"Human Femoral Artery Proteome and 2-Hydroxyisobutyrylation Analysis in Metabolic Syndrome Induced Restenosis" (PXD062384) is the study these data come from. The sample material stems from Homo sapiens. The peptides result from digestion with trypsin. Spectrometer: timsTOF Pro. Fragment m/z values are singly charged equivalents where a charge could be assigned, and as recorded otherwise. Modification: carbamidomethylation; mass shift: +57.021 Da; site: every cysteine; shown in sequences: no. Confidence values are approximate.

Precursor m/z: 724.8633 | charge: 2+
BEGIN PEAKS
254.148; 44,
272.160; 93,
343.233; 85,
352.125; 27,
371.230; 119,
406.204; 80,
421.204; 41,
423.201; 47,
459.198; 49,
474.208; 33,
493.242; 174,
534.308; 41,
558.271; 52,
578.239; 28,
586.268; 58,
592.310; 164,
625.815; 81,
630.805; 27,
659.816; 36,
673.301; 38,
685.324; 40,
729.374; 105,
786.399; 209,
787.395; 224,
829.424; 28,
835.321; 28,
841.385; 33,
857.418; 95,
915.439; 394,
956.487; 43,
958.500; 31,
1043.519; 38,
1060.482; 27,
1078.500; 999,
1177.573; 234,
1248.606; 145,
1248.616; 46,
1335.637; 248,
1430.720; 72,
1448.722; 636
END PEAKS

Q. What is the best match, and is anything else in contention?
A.
1) LSAVYEGHVSCVK (0.99)

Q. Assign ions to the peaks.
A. 254.148 -> b3-H2O+; 272.160 -> b3+; 343.233 -> a4+; 371.230 -> b4+; 423.201 -> internal-EGHV; 493.242 -> y4+; 592.310 -> y5+; 659.816 -> y12-NH3++; 729.374 -> y6+; 786.399 -> y7+; 829.424 -> a8+; 857.418 -> b8+; 915.439 -> y8+; 956.487 -> b9+; 1043.519 -> b10+; 1060.482 -> y9-H2O+; 1078.500 -> y9+; 1177.573 -> y10+; 1248.606 -> y11+; 1335.637 -> y12+; 1448.722 -> precursor+

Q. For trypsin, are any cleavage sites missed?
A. Zero.